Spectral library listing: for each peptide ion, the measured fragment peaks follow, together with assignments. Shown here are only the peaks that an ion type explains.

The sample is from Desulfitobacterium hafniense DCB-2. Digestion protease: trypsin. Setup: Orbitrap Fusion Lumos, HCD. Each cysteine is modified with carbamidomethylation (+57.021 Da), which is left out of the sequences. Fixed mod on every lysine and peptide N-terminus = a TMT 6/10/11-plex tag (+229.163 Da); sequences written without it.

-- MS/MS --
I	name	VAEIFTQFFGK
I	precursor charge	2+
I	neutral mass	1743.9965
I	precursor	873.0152
mz;rel_int (%);annotation
201.089;6;internal AE
230.172;91;whole tag
301.246;33;a1
329.242;40;b1
376.280;14;y1
400.279;31;b2
433.302;35;y2
501.329;28;a3
529.323;100;b3
580.371;40;y3
614.413;10;a4
642.408;55;b4
727.440;41;y4
761.483;11;a5
789.478;34;b5
838.472;6;y5-NH3
855.500;15;y5
864.503;5;parent-NH3++
890.525;23;b6
956.548;33;y6
990.588;10;a7
1000.573;8;b7-H2O
1018.586;22;b7
1103.618;30;y7
1137.665;6;a8
1165.655;14;b8
1216.700;17;y8
1345.742;6;y9
1416.783;15;y10
Probability correct: 99%

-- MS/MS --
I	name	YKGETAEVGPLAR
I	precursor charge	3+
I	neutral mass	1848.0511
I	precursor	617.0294
mz;rel_int (%);annotation
136.077;53;Y immonium
158.094;10;y1-NH3
175.121;51;y1
230.172;100;whole tag
393.238;12;b1
468.786;18;b4++
496.292;11;y5-NH3
513.319;20;y5
519.311;15;b5++
554.829;20;b6++
612.388;30;y6
619.351;59;b7++
697.397;31;b9++
697.898;42;b9++ isotope
812.469;12;y8
913.517;16;y9
1099.583;18;y11
Probability correct: 99%

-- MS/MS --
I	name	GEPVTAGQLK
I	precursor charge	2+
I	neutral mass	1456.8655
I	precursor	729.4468
mz;rel_int (%);annotation
230.172;92;whole tag
259.199;11;a1
287.194;33;b1
376.280;48;y1
388.243;78;a2
416.238;100;b2
489.365;30;y2
513.292;21;b3
584.367;25;a4
612.362;33;b4
617.425;13;y3
674.447;44;y4
685.415;10;a5
713.410;27;b5
745.485;32;y5
756.453;9;a6
784.448;20;b6
841.471;17;b7
846.534;47;y6
941.536;11;a8
945.603;9;y7
969.530;36;b8
1042.657;75;y8
1082.616;16;b9
Probability correct: 99%